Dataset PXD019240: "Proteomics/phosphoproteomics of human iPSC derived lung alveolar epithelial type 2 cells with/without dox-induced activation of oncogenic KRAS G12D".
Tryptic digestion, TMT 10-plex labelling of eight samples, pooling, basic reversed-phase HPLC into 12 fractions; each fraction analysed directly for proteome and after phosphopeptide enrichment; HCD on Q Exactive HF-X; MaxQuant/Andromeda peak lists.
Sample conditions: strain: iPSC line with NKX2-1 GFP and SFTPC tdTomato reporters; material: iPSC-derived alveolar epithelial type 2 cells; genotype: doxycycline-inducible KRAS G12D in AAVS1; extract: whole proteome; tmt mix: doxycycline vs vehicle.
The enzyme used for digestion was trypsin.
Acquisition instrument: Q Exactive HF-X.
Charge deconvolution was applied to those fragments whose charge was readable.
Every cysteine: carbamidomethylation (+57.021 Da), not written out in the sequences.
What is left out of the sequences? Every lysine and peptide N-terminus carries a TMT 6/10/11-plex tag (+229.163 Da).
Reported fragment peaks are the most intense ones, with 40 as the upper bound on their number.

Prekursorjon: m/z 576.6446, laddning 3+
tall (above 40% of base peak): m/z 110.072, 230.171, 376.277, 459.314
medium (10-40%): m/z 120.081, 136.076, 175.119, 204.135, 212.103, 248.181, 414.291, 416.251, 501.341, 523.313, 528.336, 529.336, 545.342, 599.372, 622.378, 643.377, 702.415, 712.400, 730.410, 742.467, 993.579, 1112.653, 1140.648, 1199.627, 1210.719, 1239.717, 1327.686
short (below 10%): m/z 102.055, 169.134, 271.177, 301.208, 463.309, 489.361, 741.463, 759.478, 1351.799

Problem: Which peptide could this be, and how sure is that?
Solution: WLNSPNTYM[Oxidation]K
Certainty: very strong
Close rivals: none in contention

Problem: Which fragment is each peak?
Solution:
- immonium Y, 136.076
- tag ion, 230.171
- y1, 376.277
- b1, 416.251
- y2-CH4SO, 459.314
- a2, 501.341
- y2, 523.313
- b2, 529.336
- y3-CH4SO, 622.378
- b3, 643.377
- a4, 702.415
- b4-H2O, 712.400
- b4, 730.410

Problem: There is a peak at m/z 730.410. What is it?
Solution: At m/z 730.410 the ion is b4, which denotes the first 4 residues (WLNS), charge 1+.

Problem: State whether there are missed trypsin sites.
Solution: None.

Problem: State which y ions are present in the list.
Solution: y1 and y2.

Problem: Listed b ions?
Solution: b1, b2, b3 and b4.